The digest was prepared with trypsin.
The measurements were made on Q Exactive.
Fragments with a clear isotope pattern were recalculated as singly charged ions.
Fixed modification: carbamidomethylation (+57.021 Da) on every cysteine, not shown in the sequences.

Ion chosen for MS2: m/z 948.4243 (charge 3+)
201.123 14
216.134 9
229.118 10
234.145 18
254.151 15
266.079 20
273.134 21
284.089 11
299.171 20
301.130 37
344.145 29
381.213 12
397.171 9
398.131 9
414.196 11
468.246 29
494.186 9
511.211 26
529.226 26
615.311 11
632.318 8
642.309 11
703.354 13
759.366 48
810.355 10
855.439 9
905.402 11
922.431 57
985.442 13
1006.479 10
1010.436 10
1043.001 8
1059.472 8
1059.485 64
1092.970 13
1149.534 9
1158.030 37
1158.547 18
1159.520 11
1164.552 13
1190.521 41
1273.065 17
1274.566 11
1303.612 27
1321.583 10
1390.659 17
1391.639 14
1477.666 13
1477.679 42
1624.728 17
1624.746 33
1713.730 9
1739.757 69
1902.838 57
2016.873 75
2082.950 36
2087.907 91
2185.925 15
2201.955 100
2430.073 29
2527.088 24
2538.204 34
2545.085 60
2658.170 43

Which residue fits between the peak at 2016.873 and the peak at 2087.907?
The gap is 71.034, which matches alanine (A), residue mass 71.037.

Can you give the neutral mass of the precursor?
2842.251 Da, from (m/z − 1.00728) × 3.

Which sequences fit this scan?
GQIDDLNANYDFSSLMHYGSFSFSK
Certainty: 99%

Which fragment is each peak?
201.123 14 int. SL
216.134 9 y2-H2O
229.118 10 int. ID
234.145 18 y2
254.151 15 unknown
266.079 20 unknown
273.134 21 int. HY-CO
284.089 11 unknown
299.171 20 b3
301.130 37 int. HY
344.145 29 int. IDD
381.213 12 y3
397.171 9 b4-NH3
398.131 9 unknown
414.196 11 b4
468.246 29 y4
494.186 9 unknown
511.211 26 b5-H2O
529.226 26 b5
615.311 11 y5
632.318 8 unknown
642.309 11 b6
703.354 13 unknown
759.366 48 y7
810.355 10 b8-NH3
855.439 9 unknown
905.402 11 y8-NH3
922.431 57 y8
985.442 13 unknown
1006.479 10 unknown
1010.436 10 unknown
1043.001 8 unknown
1059.472 8 unknown
1059.485 64 y9
1092.970 13 y19-NH3^2
1149.534 9 unknown
1158.030 37 y20^2
1158.547 18 unknown
1159.520 11 unknown
1164.552 13 unknown
1190.521 41 y10
1273.065 17 y22^2
1274.566 11 unknown
1303.612 27 y11
1321.583 10 unknown
1390.659 17 y12
1391.639 14 unknown
1477.666 13 unknown
1477.679 42 y13
1624.728 17 unknown
1624.746 33 y14
1713.730 9 unknown
1739.757 69 y15
1902.838 57 y16
2016.873 75 y17
2082.950 36 unknown
2087.907 91 y18
2185.925 15 unknown
2201.955 100 y19
2430.073 29 y21
2527.088 24 y22-H2O
2538.204 34 unknown
2545.085 60 y22
2658.170 43 y23

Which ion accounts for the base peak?
m/z 2201.955 is identified as y19, representing the last 19 residues (NANYDFSSLMHYGSFSFSK), charge 1+.

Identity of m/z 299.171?
m/z 299.171 is assigned as b3, that is, the first 3 residues (GQI), charge 1+.